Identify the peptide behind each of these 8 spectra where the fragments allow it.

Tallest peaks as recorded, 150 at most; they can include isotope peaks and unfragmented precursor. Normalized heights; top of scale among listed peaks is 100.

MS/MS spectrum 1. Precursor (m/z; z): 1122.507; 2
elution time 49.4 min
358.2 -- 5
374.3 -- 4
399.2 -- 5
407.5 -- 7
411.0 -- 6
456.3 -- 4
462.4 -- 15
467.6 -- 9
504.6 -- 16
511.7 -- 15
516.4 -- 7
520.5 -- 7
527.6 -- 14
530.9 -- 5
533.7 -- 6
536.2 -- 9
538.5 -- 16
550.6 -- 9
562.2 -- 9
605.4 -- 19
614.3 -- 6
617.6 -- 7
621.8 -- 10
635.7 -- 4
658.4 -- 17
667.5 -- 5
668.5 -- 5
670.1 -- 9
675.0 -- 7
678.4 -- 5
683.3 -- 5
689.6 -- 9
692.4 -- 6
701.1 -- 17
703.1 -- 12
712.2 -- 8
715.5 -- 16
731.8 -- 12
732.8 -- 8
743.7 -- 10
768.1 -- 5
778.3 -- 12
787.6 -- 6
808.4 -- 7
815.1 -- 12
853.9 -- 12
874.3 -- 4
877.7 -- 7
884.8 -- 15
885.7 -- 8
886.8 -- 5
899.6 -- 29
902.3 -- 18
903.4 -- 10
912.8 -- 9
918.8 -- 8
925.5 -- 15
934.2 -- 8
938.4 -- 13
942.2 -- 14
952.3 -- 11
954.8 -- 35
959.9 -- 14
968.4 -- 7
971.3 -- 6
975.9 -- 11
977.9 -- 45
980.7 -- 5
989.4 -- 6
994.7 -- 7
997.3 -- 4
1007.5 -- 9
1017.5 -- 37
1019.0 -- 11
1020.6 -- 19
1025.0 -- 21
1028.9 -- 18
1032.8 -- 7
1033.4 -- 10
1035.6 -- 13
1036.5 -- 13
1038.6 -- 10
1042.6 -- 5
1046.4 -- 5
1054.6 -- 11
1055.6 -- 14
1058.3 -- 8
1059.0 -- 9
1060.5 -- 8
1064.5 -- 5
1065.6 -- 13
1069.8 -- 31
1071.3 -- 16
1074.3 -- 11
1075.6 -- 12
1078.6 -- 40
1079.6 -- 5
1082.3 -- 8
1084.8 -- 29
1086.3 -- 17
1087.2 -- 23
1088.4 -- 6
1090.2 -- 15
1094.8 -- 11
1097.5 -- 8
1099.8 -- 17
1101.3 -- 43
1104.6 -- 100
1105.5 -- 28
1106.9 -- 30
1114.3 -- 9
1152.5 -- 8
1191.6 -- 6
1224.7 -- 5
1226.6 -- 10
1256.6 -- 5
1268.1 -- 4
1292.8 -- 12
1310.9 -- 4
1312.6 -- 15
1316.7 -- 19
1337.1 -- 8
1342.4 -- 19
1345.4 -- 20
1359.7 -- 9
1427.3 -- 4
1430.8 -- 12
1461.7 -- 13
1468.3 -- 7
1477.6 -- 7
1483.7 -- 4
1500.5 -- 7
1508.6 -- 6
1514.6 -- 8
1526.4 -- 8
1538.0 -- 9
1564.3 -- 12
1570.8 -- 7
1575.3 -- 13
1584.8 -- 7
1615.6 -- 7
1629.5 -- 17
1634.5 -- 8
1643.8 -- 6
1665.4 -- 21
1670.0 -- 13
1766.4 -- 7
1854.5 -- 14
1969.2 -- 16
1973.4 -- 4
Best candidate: no reliable match

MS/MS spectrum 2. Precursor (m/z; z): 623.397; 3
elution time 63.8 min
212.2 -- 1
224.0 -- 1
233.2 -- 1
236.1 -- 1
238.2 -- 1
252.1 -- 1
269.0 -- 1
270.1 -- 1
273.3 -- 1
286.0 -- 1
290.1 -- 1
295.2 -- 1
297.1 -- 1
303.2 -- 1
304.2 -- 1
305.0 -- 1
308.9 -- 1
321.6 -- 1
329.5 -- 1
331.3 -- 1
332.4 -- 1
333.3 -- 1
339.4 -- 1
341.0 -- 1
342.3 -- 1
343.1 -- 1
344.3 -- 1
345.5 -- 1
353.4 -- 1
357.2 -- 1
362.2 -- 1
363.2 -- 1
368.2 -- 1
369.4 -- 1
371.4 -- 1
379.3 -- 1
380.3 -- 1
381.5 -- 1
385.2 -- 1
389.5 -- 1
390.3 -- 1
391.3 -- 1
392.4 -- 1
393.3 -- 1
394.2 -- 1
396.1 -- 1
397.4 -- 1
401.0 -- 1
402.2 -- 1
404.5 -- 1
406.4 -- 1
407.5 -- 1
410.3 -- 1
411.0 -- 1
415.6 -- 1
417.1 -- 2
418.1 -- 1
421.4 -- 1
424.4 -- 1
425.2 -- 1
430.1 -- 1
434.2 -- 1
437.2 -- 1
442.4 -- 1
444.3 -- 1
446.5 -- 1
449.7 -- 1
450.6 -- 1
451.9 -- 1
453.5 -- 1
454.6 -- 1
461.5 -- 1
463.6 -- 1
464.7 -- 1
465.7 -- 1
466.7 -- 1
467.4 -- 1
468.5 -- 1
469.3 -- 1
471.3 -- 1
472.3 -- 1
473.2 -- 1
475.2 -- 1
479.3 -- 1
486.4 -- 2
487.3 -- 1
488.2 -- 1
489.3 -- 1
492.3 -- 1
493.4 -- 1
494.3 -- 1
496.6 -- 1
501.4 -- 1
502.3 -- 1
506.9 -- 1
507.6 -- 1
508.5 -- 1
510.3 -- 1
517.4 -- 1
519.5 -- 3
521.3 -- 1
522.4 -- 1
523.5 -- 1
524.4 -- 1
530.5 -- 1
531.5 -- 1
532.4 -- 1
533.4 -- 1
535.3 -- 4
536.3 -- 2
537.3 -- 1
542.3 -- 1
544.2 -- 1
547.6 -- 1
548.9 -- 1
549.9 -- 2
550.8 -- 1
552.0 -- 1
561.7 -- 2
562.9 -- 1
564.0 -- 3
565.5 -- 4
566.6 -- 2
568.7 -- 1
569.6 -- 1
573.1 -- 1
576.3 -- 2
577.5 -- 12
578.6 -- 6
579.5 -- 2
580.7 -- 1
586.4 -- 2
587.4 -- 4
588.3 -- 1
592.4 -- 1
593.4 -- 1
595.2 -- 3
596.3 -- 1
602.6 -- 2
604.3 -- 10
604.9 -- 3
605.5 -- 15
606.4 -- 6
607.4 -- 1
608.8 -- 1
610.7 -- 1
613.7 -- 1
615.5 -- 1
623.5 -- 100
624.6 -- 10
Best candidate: no reliable match

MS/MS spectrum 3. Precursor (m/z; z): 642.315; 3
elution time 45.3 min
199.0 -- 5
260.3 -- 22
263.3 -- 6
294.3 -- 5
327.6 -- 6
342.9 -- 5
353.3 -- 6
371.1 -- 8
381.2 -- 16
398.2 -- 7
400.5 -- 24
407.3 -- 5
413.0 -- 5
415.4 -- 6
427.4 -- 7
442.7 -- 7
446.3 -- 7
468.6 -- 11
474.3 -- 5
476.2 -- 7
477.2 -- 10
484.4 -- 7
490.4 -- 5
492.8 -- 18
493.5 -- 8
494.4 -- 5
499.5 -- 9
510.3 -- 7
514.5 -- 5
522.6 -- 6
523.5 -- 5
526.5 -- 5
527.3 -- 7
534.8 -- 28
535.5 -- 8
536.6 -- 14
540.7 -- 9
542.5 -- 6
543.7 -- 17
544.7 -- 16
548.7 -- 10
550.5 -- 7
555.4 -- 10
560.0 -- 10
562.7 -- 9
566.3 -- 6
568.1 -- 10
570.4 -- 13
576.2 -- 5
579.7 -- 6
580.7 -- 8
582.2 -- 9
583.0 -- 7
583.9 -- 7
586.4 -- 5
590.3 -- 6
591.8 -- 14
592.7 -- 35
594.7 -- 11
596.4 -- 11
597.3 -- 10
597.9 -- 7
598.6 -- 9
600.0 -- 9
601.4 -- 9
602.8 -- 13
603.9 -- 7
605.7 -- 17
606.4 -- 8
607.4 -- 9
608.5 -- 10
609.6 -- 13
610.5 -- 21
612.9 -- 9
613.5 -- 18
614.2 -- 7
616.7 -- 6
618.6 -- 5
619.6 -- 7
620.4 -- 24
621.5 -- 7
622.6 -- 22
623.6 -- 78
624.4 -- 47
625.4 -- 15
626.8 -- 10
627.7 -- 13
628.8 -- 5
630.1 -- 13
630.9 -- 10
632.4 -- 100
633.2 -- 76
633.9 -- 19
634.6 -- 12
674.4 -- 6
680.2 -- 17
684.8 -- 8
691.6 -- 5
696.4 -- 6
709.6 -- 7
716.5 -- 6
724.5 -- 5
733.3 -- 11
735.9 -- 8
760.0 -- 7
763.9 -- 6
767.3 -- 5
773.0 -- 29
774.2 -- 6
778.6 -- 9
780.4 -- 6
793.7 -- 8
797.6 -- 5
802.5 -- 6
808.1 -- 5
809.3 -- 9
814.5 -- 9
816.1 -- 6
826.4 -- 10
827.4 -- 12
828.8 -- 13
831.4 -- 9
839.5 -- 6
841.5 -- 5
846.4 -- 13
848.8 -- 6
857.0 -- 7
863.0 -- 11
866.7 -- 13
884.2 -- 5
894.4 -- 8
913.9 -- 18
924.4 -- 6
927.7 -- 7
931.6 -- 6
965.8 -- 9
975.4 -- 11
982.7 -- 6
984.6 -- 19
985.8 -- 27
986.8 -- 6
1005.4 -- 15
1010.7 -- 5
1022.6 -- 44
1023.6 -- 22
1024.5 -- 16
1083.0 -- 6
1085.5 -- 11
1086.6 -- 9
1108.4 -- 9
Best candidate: no peptide assigned

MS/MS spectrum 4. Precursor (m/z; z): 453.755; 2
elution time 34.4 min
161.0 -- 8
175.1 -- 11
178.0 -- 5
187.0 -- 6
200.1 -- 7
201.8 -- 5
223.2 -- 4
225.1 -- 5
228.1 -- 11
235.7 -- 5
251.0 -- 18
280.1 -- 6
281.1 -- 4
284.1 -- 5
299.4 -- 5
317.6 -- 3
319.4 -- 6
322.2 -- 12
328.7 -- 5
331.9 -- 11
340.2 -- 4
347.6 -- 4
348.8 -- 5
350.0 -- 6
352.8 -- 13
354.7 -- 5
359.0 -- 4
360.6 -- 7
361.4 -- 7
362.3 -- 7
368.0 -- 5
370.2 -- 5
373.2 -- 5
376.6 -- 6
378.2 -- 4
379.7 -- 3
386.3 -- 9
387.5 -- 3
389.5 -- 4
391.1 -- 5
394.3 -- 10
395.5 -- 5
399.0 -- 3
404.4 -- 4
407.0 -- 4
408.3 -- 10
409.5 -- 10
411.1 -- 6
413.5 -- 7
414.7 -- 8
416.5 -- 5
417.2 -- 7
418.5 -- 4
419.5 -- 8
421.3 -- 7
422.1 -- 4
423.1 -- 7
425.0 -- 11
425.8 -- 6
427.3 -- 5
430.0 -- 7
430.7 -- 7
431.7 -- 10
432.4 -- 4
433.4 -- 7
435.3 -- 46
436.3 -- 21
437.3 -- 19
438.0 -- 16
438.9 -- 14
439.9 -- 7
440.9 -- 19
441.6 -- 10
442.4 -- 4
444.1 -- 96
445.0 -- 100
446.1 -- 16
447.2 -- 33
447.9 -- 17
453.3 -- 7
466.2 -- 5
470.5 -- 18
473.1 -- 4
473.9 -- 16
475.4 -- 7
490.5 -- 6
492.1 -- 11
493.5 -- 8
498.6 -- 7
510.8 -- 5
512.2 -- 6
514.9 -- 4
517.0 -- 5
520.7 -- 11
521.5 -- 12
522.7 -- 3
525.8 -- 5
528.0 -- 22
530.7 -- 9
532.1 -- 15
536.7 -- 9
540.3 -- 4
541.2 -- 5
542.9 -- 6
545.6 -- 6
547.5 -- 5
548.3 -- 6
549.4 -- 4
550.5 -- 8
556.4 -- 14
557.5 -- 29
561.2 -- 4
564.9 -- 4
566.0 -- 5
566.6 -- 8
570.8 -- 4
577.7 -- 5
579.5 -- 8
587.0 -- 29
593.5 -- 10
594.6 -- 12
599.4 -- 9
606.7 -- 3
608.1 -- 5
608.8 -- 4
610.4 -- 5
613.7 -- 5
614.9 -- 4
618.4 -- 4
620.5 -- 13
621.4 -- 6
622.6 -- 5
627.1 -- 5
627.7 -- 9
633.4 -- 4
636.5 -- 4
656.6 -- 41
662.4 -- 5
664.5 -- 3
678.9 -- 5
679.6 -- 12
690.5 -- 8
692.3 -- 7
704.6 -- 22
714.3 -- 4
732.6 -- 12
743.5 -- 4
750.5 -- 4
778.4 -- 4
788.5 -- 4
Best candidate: no confident match

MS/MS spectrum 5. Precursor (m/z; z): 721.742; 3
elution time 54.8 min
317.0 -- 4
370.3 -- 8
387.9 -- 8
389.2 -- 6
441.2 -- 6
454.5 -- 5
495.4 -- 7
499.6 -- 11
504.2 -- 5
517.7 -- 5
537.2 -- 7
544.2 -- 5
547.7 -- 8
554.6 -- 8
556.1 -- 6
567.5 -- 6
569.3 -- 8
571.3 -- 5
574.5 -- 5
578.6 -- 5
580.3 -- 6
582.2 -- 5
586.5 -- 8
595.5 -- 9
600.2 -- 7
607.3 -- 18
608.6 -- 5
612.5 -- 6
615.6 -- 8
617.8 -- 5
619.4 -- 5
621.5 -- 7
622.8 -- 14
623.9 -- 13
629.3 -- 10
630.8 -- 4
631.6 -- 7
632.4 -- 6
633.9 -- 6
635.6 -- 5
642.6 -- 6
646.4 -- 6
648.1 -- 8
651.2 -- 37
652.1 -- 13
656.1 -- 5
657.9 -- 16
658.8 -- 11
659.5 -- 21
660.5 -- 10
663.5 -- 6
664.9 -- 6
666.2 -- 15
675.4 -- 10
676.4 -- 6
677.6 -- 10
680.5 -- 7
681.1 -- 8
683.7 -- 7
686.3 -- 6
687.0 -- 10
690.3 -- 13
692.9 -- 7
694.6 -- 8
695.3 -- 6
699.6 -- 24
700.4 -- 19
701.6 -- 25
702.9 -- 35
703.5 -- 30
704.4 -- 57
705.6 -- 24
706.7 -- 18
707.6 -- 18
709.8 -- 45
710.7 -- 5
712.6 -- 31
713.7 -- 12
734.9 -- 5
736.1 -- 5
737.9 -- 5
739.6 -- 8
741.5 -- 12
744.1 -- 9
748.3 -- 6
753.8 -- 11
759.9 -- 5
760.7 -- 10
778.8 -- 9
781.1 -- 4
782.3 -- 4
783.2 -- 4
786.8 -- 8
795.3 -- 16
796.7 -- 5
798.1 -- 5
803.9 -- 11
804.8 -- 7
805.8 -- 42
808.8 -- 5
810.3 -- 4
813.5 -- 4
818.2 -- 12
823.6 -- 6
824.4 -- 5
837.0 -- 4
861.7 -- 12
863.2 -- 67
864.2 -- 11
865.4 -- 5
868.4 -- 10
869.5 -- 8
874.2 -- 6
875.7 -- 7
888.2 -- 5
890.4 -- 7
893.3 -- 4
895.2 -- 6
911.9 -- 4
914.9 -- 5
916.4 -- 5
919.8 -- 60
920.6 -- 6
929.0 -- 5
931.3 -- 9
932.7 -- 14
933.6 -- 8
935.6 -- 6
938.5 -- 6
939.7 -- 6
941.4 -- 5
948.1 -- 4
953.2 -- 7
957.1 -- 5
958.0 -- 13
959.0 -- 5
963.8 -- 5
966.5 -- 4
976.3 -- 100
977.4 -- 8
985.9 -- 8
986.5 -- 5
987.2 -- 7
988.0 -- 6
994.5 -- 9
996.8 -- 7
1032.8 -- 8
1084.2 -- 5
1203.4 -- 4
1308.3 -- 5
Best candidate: VIILDEADALLPDAQAALRR, strong, 95%
Backbone bonds with an ion: 8 of 19; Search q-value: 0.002
Peak assignments: y5+ at 586.5, y9++ at 499.6, y15++ at 805.8, y16++ at 863.2, y17++ at 919.8, y18++ at 976.3, y18+++ at 651.2, y19++ at 1032.8, b13++ at 690.3

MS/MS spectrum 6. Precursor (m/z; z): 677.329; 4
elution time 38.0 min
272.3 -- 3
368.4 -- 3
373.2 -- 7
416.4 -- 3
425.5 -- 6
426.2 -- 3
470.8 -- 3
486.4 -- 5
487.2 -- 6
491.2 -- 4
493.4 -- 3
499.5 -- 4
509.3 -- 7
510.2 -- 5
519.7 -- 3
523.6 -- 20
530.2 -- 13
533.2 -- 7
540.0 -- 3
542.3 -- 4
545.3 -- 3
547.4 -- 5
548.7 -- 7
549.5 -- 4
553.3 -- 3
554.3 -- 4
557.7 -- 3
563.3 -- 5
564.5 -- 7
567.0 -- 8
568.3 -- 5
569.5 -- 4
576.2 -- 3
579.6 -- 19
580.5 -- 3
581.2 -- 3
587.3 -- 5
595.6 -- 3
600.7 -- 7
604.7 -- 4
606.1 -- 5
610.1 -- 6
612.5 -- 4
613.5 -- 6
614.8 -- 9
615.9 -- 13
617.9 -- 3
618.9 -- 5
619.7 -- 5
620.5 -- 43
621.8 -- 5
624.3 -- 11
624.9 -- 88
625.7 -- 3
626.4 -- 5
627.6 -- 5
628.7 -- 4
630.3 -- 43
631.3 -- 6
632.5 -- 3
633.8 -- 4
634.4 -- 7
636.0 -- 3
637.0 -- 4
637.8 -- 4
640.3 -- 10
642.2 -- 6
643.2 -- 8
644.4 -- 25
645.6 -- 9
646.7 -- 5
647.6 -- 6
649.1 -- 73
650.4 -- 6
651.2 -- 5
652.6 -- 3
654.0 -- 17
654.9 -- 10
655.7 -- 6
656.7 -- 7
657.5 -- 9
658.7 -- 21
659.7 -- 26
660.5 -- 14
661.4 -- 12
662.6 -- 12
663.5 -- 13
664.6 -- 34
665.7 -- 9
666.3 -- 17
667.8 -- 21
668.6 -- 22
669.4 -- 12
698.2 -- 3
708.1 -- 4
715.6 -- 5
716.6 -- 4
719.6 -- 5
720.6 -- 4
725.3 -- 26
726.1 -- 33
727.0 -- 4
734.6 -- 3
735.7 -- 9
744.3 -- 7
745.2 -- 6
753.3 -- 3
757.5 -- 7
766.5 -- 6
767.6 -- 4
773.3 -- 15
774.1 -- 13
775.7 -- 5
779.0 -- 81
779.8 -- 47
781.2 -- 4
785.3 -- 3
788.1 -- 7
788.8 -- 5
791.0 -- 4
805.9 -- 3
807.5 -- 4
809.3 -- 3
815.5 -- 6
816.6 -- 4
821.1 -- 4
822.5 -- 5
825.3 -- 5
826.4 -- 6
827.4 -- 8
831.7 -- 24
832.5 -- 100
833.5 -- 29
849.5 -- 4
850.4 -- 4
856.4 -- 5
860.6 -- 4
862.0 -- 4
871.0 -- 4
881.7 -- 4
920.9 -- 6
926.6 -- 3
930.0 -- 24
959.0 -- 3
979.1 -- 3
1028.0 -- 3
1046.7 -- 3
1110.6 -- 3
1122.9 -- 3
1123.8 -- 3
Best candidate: unknown

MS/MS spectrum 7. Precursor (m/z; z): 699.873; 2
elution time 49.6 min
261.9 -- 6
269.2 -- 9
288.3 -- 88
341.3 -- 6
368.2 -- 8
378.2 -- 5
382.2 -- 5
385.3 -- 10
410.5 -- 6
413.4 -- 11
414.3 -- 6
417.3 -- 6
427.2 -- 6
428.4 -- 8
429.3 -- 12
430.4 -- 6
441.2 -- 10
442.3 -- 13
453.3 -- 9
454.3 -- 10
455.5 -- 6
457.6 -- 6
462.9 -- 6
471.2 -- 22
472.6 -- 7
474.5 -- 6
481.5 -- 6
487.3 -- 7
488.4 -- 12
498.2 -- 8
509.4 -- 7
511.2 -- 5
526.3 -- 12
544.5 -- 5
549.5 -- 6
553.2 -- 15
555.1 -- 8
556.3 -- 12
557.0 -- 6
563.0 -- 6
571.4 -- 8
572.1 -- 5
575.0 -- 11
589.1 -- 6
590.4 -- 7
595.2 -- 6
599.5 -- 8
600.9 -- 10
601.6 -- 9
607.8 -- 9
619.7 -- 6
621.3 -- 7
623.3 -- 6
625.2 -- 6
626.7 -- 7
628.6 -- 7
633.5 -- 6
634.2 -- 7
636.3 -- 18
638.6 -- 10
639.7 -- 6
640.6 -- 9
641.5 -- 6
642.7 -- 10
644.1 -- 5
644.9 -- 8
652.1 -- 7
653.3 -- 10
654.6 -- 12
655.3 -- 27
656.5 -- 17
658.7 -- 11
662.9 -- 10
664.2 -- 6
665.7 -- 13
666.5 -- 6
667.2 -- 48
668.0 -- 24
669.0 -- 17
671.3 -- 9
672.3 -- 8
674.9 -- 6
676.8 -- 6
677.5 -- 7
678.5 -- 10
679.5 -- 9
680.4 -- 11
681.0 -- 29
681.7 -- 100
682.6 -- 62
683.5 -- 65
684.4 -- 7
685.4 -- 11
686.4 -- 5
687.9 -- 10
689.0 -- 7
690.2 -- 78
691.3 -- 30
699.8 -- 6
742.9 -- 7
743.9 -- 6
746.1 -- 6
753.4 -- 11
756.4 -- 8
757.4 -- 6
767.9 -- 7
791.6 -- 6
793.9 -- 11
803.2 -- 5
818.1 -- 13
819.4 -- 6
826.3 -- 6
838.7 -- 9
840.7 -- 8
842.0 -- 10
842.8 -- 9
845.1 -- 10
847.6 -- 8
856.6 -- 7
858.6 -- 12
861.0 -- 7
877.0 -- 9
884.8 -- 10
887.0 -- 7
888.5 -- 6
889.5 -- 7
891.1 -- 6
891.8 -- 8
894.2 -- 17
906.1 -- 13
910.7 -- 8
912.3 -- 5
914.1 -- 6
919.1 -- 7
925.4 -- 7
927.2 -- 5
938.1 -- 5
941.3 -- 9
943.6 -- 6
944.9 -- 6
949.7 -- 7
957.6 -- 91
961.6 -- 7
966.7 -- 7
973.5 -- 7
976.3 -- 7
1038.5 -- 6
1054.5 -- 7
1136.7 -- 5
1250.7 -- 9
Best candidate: no reliable match

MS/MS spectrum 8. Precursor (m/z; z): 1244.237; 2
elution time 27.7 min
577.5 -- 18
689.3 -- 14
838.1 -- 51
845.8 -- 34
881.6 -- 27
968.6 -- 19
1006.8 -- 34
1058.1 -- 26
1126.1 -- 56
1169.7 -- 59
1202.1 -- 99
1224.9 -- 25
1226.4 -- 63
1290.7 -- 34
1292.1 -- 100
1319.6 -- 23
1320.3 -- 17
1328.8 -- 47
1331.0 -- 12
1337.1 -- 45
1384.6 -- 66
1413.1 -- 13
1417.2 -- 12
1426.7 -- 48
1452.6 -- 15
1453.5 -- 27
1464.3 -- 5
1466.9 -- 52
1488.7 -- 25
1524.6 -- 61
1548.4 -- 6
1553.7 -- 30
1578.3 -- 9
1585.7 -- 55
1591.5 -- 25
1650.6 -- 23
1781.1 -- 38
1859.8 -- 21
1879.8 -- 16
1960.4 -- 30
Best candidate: no peptide assigned

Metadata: The specimen is from Trypanosoma brucei. Sample details: material: bloodstream-form cells, affinity-purified protein complexes; extract: tandem affinity purification eluate. Proteolysis was carried out with trypsin. How were the spectra acquired? On LTQ Orbitrap, using CID. The fragment scans are low resolution (about ±0.5 m/z).